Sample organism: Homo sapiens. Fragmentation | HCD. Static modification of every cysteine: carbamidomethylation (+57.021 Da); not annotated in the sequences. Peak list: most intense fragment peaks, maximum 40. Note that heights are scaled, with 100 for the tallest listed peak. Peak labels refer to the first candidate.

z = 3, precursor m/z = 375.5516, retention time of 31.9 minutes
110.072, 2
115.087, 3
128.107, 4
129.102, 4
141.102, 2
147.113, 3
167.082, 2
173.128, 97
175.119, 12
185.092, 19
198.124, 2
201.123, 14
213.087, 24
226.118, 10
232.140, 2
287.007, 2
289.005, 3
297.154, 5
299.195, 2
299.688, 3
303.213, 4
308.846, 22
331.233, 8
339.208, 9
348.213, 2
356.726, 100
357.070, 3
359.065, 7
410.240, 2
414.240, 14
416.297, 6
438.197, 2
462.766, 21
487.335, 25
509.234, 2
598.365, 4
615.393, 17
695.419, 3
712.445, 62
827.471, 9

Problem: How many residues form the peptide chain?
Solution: It contains 10 residues.

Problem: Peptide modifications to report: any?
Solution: No.

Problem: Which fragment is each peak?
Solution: y1 at 175.119; y2 at 303.213; y3 at 416.297; y4 at 487.335; y5 at 615.393; y6 at 712.445; y6++ at 356.726; y7 at 827.471; y7++ at 414.240; y8++ at 462.766; y8+++ at 308.846; b2 at 201.123; y5-NH3 at 598.365; y5-NH3++ at 299.688; y6-NH3 at 695.419; y6-NH3++ at 348.213; a2 at 173.128; internal PD-CO at 185.092; internal PQ-CO at 198.124; internal PD at 213.087; internal PQ at 226.118; internal PQA at 297.154; internal PQAL at 410.240; internal PDPQ at 438.197; internal PDPQA at 509.234

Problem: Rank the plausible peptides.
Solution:
  SLPDPQALKR (confidence 0.99)